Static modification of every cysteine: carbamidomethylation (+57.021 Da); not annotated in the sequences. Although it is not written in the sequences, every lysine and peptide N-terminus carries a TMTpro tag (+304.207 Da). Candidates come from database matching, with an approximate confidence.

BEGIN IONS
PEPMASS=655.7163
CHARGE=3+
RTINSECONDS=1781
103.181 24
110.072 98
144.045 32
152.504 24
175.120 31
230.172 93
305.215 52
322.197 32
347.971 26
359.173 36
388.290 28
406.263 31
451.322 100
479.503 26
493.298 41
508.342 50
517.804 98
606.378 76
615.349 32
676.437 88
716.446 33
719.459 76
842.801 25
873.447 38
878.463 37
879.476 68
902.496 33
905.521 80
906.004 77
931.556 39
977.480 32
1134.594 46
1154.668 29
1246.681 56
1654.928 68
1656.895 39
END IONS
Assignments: 451.322: y1, 517.804: y6(2+), 676.437: y3, 606.378: b3, 719.459: b4, 1246.681: y8, 305.215: whole tag, 493.298: b2, 931.556: b6, 359.173: DSR internal, 406.263: b1
Interpretation: TSLIPDSRDPQK
Confidence: near certain, 99%
Elemental formula: C73[13C]14H147N19[15N]4O27; Calculated monoisotopic mass: 1964.1188 Da; Intensity explained: 39%; Bonds covered: 7 of 11; Protein: Arf-GAP domain and FG repeat-containing protein 2 (Agfg2, Q80WC7); Residues: 119-130; Measured neutral mass: 1964.127 Da

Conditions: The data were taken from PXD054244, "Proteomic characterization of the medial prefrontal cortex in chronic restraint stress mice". Material from Mus musculus was analysed. Sample conditions: material: medial prefrontal cortex. Cleavage enzyme: trypsin. MS instrument: Orbitrap Fusion Lumos.